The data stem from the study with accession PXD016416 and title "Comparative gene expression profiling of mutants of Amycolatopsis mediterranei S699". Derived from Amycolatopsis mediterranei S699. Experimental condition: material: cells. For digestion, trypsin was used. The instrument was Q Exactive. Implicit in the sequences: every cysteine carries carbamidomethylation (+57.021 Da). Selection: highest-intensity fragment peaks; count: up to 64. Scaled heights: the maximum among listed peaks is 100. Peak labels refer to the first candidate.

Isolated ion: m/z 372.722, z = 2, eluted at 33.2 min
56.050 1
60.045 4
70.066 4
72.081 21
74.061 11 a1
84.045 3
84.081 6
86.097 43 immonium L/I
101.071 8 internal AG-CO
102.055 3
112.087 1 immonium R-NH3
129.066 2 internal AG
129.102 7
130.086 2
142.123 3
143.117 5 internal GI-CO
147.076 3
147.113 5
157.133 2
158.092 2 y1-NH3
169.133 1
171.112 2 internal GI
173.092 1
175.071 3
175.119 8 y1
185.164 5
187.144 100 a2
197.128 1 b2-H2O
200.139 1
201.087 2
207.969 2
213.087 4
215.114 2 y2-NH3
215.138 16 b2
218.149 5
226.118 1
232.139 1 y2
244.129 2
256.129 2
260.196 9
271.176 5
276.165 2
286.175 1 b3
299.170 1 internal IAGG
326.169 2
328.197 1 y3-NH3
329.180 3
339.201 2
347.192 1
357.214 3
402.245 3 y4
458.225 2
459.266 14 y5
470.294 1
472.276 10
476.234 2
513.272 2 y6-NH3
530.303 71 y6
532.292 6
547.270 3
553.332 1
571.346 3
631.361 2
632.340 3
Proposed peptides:
1) TIAGGIGR (confidence 0.99)
Mods: none
Formula: C31H57N11O10
Share of listed intensity explained: 65%
Cleavages seen: 5 of 7
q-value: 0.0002
Species: Amycolatopsis mediterranei
Measured neutral mass: 743.429 Da
Residues whose order the peaks leave open: T1-I2, G5-I6
Looks chimeric with: DKILTAEEAK, charge 3, m/z 373.21; its peaks: y1 = 147.113; y2 = 218.149; b2 = 244.129; y3 = 347.192; b3 = 357.214; b4 = 470.294; y4 = 476.234; y5 = 547.270; b5 = 571.346